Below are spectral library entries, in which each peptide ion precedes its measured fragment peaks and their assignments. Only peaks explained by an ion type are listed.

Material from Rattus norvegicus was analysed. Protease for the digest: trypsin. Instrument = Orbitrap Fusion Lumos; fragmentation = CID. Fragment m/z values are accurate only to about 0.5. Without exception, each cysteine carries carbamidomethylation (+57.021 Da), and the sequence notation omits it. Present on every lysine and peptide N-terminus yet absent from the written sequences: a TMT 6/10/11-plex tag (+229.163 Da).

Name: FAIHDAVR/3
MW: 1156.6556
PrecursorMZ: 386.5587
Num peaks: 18
110.05 60 H immonium
175.10 65 y1
274.17 40 y2
299.25 719 y5 2+
345.21 285 y3
349.77 435 b4 2+
377.35 221 b1
380.53 559 p-H2O 3+
407.36 326 b5 2+
442.88 203 b6 2+
448.21 287 b2
449.26 66 b2 isotope
460.25 999 y4
461.20 136 y4 isotope
561.26 942 b3
562.22 188 b3 isotope
597.27 180 y5
598.34 38 y5 isotope
Confidence in the match: 99%